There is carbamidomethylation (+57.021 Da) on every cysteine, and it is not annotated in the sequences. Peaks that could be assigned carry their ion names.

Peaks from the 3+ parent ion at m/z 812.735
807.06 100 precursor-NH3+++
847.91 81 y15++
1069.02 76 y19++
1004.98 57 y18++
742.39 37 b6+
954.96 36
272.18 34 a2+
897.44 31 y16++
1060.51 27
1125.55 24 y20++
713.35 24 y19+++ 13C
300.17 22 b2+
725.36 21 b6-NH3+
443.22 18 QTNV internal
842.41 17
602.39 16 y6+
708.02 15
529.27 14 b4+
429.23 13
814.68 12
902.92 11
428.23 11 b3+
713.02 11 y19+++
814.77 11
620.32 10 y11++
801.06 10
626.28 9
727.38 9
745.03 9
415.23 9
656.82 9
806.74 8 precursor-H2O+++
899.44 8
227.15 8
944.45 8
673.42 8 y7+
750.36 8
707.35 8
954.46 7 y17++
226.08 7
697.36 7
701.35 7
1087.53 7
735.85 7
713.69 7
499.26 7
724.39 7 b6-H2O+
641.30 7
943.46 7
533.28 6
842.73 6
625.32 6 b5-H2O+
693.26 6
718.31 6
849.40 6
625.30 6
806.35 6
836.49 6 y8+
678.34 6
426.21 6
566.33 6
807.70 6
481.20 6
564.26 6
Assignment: WLQTNVPQDDDKCYASVVGIK (near certain, 99%)
Calculated monoisotopic mass: 2435.1791 Da | Intensity explained: 63% | Bond coverage: 10 of 20 | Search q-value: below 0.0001 | Precursor neutral mass: 2435.183 Da

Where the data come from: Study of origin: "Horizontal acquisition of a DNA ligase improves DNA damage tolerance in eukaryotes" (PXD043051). The sample comes from Adineta vaga. Proteins were proteolysed with trypsin. The mass spectrometer was timsTOF Pro.